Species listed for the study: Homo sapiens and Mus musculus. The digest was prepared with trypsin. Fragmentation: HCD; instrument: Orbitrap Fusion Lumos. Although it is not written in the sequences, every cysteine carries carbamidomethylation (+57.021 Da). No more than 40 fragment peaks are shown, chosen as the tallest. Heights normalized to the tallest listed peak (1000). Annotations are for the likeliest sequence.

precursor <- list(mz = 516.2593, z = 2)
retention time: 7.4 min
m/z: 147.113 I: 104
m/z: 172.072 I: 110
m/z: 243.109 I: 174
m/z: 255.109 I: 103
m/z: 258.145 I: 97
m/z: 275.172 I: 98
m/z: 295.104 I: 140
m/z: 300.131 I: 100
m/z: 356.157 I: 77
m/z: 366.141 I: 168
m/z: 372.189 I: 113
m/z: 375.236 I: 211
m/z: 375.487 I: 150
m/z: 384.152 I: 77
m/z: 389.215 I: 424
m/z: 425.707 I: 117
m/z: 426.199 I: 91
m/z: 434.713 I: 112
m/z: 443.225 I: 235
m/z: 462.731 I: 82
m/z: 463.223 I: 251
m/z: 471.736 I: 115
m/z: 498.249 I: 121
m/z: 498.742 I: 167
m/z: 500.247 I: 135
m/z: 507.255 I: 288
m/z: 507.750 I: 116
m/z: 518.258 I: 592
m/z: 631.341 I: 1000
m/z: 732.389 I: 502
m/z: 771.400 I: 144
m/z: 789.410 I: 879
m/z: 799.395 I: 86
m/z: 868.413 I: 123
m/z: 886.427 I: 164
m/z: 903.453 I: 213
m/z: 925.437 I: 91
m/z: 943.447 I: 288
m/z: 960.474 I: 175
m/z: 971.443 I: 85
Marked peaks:
147.113 y1
172.072 int GN
243.109 b3
258.145 y2-NH3
275.172 y2
300.131 b4
372.189 y3-NH3
384.152 b5-NH3
389.215 y3
443.225 y8-H2O++
471.736 y9-H2O++
500.247 y4-H2O
507.255 parent-H2O++
507.750 parent-NH3++
518.258 y4
631.341 y5
732.389 y6
771.400 y7-H2O
789.410 y7
886.427 y8-NH3
903.453 y8
943.447 y9-NH3
960.474 y9
Proposed sequence: AGNGTLENQK
P(correct): 99%
Could also be: nothing close
Error: -0.3 ppm; Cleavages seen: 9 of 9; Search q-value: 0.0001; Protein's organism: Homo sapiens; Precursor neutral mass: 1030.504 Da